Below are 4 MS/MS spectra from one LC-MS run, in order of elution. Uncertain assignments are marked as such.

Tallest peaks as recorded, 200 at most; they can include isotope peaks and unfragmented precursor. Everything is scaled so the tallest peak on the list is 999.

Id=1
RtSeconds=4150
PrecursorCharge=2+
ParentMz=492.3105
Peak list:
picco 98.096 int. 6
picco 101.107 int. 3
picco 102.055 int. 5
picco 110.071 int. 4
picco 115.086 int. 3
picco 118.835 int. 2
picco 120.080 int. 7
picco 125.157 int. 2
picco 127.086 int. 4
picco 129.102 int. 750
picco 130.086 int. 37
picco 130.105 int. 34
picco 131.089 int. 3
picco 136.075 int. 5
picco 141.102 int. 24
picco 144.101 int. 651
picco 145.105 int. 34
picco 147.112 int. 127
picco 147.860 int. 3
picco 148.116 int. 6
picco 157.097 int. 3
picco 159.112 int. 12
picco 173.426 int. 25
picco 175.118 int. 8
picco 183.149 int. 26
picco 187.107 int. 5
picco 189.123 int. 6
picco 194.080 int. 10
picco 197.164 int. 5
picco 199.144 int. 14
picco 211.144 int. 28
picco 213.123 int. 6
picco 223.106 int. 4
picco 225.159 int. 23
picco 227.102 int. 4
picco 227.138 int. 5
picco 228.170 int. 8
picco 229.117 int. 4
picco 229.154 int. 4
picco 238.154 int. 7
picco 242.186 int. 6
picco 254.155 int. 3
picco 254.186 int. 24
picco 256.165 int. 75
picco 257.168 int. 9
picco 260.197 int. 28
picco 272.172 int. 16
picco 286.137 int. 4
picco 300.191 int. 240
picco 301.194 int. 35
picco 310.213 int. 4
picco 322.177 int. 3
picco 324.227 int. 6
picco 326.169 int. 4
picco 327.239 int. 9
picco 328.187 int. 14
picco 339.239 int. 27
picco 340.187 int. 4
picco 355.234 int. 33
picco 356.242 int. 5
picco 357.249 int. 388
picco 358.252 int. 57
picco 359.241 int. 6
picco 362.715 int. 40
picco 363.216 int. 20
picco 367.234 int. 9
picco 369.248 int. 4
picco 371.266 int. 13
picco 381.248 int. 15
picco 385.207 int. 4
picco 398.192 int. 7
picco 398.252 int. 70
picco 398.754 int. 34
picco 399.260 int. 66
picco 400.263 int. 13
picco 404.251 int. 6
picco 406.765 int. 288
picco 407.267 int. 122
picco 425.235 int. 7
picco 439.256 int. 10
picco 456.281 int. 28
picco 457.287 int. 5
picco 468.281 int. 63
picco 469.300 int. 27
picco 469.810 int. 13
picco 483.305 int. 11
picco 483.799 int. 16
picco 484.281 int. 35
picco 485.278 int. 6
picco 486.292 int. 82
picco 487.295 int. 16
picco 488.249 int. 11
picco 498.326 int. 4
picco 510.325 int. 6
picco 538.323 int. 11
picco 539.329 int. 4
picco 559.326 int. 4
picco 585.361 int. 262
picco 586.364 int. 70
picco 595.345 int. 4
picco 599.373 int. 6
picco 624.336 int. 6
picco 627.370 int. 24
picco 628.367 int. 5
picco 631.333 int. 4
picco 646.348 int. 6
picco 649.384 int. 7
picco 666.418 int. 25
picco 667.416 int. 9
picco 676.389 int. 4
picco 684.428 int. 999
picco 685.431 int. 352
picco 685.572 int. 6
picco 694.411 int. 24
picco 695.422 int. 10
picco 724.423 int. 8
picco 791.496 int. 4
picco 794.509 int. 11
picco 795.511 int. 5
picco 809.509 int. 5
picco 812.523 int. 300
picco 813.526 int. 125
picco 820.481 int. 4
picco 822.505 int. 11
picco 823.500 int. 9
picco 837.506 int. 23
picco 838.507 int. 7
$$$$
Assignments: y1 = 147.112 | y2 = 260.197 | y3 = 357.249 | y6 = 684.428 | b3 = 300.191 | b6 = 627.370 | b7 = 724.423 | b8 = 837.506 | y1-H2O = 129.102 | y1-NH3 = 130.086 | y2-H2O = 242.186 | y3-H2O = 339.239 | y6-H2O = 666.418 | a6 = 599.373 | a8 = 809.509 | prec-H2O++ = 483.305 | prec-NH3++ = 483.799 | DPI internal = 326.169 | LVD internal = 328.187 | LVDP internal = 425.235 | K immonium = 101.107 | y1-H2O iso1 = 130.105 | y1-NH3 iso1 = 131.089 | y1 iso1 = 148.116 | b3 iso1 = 301.194 | y3 iso1 = 358.252 | b6 iso1 = 628.367 | y6-H2O iso1 = 667.416 | y6 iso1 = 685.431 | b8 iso1 = 838.507
Top hit: TVVLVDPIK
How sure: very weak, 30%
Alternative assignments: TVVLVDIPK - very weak, 20%; TVVVLDIPK - very weak, 5%; none of these - weak, 45%
Two adjacent residues could be the other way round.
Neutral mass: 982.606 Da

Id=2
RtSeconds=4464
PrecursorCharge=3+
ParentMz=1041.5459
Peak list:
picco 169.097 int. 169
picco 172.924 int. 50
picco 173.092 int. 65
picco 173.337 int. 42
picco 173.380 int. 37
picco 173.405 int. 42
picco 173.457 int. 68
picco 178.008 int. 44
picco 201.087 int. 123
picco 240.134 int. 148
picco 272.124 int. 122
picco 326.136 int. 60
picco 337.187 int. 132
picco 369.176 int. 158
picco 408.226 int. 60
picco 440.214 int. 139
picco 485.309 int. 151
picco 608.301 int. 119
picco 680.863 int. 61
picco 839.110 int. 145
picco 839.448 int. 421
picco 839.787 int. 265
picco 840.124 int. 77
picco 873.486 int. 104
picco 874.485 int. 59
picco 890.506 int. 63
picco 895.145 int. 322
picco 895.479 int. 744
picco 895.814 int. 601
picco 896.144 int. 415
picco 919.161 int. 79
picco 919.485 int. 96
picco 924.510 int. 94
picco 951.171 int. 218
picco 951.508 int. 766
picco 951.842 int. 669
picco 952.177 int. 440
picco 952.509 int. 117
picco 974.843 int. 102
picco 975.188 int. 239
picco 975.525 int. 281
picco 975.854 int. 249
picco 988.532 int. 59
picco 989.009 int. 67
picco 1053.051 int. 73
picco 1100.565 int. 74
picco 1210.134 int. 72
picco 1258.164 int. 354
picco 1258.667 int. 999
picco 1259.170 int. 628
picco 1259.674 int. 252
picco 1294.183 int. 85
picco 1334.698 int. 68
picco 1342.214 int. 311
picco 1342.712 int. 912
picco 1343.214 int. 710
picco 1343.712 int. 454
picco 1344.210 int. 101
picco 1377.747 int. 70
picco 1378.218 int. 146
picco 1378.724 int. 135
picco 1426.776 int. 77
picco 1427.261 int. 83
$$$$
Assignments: y5 = 485.309 | y16++ = 873.486 | y18++ = 988.532 | y23++ = 1258.164 | y25++ = 1342.214 | y27+++ = 951.171 | b2 = 201.087 | b3 = 272.124 | b4 = 369.176 | b5 = 440.214 | b7 = 608.301 | a2 = 173.092 | APA internal = 240.134 | APAP internal = 337.187 | y23++ iso1 = 1258.667 | y23++ iso2 = 1259.170 | y23++ iso3 = 1259.674 | y25++ iso1 = 1342.712 | y25++ iso2 = 1343.214 | y25++ iso3 = 1343.712
Top hit: AEAPAPAPSVQQETPRPQVQAQEVQPAAVK
How sure: strong, 90%
Elemental formula: C135H220N40O45
Precursor error: +0.1 ppm
Neutral mass: 3121.616 Da

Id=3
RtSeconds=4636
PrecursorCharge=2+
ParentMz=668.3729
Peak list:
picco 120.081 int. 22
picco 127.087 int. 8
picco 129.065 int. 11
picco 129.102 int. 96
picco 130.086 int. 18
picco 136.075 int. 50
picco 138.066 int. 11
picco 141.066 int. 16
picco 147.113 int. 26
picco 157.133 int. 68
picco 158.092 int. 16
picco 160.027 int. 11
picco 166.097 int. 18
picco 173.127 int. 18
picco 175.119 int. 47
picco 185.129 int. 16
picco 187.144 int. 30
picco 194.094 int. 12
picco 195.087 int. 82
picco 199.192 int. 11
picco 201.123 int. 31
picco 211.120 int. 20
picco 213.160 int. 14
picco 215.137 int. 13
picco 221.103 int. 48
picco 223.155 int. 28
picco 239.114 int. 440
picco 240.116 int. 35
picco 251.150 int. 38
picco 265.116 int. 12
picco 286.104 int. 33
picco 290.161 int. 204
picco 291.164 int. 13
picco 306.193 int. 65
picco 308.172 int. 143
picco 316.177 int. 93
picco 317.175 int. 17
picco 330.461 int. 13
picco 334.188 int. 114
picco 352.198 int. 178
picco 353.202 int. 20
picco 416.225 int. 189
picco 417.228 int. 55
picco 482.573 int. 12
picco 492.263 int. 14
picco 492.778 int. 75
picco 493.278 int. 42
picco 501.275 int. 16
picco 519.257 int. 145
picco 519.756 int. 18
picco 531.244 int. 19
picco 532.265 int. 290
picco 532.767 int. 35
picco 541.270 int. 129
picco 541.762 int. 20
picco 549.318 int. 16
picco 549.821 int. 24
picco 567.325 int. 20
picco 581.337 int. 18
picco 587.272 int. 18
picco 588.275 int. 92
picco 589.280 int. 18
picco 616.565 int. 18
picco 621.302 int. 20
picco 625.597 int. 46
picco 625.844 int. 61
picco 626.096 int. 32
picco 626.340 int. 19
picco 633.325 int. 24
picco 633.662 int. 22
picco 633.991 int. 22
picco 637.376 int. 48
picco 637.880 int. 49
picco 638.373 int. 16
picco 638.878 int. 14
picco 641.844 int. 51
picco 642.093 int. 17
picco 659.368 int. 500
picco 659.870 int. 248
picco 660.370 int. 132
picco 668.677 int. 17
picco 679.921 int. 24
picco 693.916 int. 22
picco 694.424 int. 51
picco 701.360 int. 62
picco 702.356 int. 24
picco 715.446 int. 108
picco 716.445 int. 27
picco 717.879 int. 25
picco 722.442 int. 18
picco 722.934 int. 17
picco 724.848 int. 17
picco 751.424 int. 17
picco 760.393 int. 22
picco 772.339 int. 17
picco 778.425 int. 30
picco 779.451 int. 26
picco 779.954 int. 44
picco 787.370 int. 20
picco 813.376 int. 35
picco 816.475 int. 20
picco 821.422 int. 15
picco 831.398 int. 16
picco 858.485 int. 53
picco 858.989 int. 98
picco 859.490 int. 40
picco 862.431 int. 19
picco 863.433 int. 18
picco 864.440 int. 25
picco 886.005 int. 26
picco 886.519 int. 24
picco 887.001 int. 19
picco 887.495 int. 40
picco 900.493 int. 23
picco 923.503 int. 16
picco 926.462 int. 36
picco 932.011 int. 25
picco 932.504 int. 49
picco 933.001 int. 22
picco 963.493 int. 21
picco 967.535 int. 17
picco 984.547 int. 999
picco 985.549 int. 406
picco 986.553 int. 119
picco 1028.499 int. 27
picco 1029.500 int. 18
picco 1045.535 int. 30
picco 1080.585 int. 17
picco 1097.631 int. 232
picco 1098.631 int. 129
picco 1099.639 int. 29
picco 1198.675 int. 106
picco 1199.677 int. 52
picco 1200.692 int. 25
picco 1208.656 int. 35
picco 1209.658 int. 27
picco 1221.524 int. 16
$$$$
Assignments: y1 = 175.119 | y6 = 715.446 | y8 = 887.495 | y9 = 984.547 | y9++ = 492.778 | y10 = 1097.631 | y10++ = 549.318 | y11 = 1198.675 | b2 = 239.114 | b3 = 352.198 | b6 = 621.302 | y1-NH3 = 158.092 | b2-H2O = 221.103 | b3-H2O = 334.188 | b8-NH3 = 831.398 | a2 = 211.120 | prec-H2O++ = 659.368 | VT-CO internal = 173.127 | TI-CO internal = 187.144 | VT internal = 201.123 | LV internal = 213.160 | TI internal = 215.137 | b2 iso1 = 240.116 | b3 iso1 = 353.202 | y9++ iso1 = 493.278 | prec-H2O++ iso1 = 659.870 | prec-H2O++ iso2 = 660.370 | y6 iso1 = 716.445 | y9 iso1 = 985.549 | y9 iso2 = 986.553 | y10 iso1 = 1098.631 | y10 iso2 = 1099.639 | y11 iso1 = 1199.677
Top hit: HTIPGDLNLVTR
How sure: very strong, 99%
Elemental formula: C58H98N18O18
Precursor error: +0.4 ppm
Neutral mass: 1334.731 Da

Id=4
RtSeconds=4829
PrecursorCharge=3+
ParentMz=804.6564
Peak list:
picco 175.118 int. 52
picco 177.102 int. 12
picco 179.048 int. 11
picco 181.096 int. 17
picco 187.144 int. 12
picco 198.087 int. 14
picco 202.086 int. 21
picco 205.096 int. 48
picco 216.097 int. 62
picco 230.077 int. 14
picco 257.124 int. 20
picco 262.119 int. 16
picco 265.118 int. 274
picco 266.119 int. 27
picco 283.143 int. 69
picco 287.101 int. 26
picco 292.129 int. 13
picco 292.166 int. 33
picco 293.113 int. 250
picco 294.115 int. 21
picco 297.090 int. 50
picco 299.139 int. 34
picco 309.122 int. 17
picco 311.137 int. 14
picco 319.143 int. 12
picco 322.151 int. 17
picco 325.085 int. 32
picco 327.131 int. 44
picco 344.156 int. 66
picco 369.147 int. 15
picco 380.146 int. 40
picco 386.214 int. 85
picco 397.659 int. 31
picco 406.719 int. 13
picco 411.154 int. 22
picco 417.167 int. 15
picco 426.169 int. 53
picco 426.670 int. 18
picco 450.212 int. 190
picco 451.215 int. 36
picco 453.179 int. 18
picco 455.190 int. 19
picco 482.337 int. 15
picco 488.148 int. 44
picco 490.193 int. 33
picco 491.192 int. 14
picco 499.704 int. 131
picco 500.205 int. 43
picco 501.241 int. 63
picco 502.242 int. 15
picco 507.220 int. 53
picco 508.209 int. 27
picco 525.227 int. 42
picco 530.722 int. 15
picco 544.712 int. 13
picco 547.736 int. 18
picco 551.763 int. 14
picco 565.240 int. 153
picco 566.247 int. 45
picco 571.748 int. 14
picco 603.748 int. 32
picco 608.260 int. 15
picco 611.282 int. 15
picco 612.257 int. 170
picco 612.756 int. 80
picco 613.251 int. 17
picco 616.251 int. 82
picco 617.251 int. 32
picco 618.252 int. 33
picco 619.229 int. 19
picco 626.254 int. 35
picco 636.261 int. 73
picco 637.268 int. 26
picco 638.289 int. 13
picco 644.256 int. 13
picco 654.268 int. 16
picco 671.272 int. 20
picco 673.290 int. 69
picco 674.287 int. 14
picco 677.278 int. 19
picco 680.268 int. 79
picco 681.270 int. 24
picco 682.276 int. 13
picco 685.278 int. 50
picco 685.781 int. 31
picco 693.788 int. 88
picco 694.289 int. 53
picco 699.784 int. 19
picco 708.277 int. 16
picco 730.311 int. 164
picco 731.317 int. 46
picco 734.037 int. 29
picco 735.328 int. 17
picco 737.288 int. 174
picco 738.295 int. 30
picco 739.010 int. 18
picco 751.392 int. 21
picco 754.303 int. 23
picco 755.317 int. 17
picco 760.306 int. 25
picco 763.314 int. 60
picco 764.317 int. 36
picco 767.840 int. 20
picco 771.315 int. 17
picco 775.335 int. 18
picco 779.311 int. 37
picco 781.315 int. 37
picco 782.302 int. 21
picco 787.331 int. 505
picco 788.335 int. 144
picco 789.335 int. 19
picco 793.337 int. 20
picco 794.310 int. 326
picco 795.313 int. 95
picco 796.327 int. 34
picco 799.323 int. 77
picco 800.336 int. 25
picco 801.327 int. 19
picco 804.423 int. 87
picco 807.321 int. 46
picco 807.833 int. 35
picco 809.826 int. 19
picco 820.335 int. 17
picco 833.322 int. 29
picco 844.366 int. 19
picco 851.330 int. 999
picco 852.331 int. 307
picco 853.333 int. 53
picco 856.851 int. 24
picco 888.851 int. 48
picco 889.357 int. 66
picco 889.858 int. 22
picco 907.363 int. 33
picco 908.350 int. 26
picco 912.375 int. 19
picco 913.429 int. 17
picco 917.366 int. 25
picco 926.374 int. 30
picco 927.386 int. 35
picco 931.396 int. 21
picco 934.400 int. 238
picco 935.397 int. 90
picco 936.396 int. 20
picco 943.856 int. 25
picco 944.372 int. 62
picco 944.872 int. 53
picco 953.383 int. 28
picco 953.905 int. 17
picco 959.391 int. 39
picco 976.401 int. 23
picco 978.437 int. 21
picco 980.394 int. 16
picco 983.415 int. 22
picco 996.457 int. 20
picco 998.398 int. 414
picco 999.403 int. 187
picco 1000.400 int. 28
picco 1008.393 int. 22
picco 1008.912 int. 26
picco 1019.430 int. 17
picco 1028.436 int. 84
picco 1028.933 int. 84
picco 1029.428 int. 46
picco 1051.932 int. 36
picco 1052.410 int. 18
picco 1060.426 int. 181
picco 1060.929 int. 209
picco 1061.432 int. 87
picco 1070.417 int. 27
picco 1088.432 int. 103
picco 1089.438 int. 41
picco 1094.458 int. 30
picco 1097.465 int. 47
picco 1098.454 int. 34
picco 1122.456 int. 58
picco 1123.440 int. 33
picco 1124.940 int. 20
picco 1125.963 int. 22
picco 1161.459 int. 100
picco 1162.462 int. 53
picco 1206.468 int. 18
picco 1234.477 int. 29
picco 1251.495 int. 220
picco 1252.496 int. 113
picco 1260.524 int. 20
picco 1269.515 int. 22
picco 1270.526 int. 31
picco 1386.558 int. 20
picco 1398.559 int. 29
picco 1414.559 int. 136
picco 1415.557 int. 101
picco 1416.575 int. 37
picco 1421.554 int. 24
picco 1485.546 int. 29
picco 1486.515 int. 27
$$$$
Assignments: y1 = 175.118 | y2 = 322.151 | y4 = 450.212 | y5 = 565.240 | y6 = 680.268 | y7 = 737.288 | y7++ = 369.147 | y8 = 794.310 | y8++ = 397.659 | y9 = 851.330 | y9++ = 426.169 | y10 = 998.398 | y10++ = 499.704 | y11 = 1161.459 | y13 = 1485.546 | y14++ = 807.321 | y15++ = 888.851 | y18++ = 1060.426 | y19++ = 1124.940 | b2 = 293.113 | b3 = 380.146 | b5 = 636.261 | b6 = 799.323 | b8 = 1088.432 | b9 = 1251.495 | b9++ = 626.254 | b10 = 1414.559 | b11++ = 781.315 | b12++ = 809.826 | y4-CH4SO = 386.214 | y5-CH4SO = 501.241 | y7-CH4SO = 673.290 | y8-CH4SO = 730.311 | y9-CH4SO = 787.331 | y9-H2O = 833.322 | y9-H2O++ = 417.167 | y10-CH4SO = 934.400 | y10-H2O = 980.394 | y11-CH4SO = 1097.465 | y12-CH4SO = 1260.524 | y15-CH4SO++ = 856.851 | y16-NH3++ = 944.372 | y17-NH3++ = 1008.393 | b4-H2O = 490.193 | b5-H2O = 618.252 | b5-NH3 = 619.229 | b6-NH3 = 782.302 | b8-H2O = 1070.417 | b9-NH3 = 1234.477 | a2 = 265.118 | a10 = 1386.558 | FG-CO internal = 177.102 | SQ-H2O internal = 198.087 | FG internal = 205.096 | SQ internal = 216.097 | GGD internal = 230.077 | QQ internal = 257.124 | FGG internal = 262.119 | YF-CO internal = 283.143 | GGGD internal = 287.101 | QY internal = 292.129 | YK internal = 292.166 | C[+58.0055]Y-CO internal = 297.090 | YY-CO internal = 299.139 | YF internal = 311.137 | C[+58.0055]Y internal = 325.085 | YY internal = 327.131 | SQQ internal = 344.156 | YKC[+58.0055] internal = 453.179 | C[+58.0055]YY internal = 488.148 | SQQY internal = 507.220 | a2 iso1 = 266.119 | b2 iso1 = 294.115 | y9++ iso1 = 426.670 | y4 iso1 = 451.215 | b4-H2O iso1 = 491.192 | y10++ iso1 = 500.205 | y5-CH4SO iso1 = 502.242 | y5 iso1 = 566.247 | b5 iso1 = 637.268 | y7-CH4SO iso1 = 674.287 | y6 iso1 = 681.270 | y6 iso2 = 682.276 | y8-CH4SO iso1 = 731.317 | y7 iso1 = 738.295 | y9-CH4SO iso1 = 788.335 | y9-CH4SO iso2 = 789.335 | y8 iso1 = 795.313 | y9 iso1 = 852.331 | y9 iso2 = 853.333 | y15++ iso1 = 889.357 | y15++ iso2 = 889.858 | y10-CH4SO iso1 = 935.397 | y10-CH4SO iso2 = 936.396 | y16-NH3++ iso1 = 944.872 | y10 iso1 = 999.403 | y10 iso2 = 1000.400 | y18++ iso1 = 1060.929 | y18++ iso2 = 1061.432 | b8 iso1 = 1089.438 | y11 iso1 = 1162.462 | b9 iso1 = 1252.496 | b10 iso1 = 1415.557
Top hit: YESQQYKC[+58.0055]YYFGGGDDGAM[+15.9949]R
How sure: strong, 90%
Neutral mass: 2410.947 Da

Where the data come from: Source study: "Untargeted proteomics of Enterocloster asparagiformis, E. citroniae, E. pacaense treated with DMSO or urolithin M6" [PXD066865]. Study of urolithin metabolism by gut Enterocloster species. Cultures of E. asparagiformis, E. citroniae and E. pacaense were treated with urolithin M6 or DMSO vehicle, and untargeted proteomics was used to find proteins induced by the urolithin, leading to a 10-hydroxy urolithin dehydroxylase operon (uxd). Sample details: material: cell lysate; treatment: vehicle (DMSO); time: 4 h. The proteins underwent trypsin digestion. The instrument in this experiment was Orbitrap Fusion.